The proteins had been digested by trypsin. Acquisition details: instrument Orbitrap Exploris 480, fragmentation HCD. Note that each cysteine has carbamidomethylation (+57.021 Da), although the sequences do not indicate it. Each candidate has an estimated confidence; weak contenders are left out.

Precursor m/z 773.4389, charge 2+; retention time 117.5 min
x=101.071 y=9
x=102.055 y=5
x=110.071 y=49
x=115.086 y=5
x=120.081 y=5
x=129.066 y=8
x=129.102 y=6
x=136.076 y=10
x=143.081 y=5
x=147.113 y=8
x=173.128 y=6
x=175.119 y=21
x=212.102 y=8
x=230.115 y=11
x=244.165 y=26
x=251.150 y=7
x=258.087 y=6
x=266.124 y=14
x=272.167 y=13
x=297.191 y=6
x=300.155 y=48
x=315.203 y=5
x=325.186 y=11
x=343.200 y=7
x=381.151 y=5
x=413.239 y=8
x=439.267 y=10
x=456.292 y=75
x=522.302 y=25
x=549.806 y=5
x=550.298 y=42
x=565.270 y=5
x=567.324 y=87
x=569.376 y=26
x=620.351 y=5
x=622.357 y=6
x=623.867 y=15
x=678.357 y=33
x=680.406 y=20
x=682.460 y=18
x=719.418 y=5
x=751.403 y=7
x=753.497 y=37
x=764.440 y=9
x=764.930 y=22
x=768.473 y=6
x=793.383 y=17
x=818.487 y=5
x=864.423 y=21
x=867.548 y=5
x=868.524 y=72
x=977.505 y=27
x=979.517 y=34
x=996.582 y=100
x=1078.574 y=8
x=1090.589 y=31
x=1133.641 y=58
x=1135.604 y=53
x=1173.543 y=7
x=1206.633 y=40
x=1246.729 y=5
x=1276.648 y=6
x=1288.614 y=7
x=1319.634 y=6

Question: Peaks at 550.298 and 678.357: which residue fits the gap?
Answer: The interval measures 128.059 and matches glutamine (Q), residue mass 128.059.

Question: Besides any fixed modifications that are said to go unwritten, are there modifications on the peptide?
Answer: No modification to report.

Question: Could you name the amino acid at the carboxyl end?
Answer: Arginine [R].

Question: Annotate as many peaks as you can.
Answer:
y1 +R	175.119
y4 +PAL	456.292
y5 +I	569.376
y6 +I	682.460
y7 +A	753.497
y8 +D	868.524
y9 +Q	996.582
y10 +H	1133.641
y10++	567.324
y11 +L	1246.729
y11++	623.867
y12++ +L	680.406
b3 +ADL	300.155
b4 +L	413.239
b5 +H	550.298
b6 +Q	678.357
b7 +D	793.383
b8 +A	864.423
b9 +I	977.505
b10 +I	1090.589
y4-NH3	439.267
a5	522.302
p-H2O++	764.440
p-NH3++	764.930
internal-LH	251.150
internal-HQ	266.124
internal-HQD	381.151
imm. Q	101.071
imm. H	110.071

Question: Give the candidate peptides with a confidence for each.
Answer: ADLLHQDAIIPALR
Match probability: 0.99

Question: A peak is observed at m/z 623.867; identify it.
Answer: The m/z 623.867 peak is y11++, meaning the last 11 residues (LHQDAIIPALR), charge 2+.

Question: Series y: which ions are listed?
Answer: y1, y4, y5, y6, y7, y8, y9, y10, y11 and y12.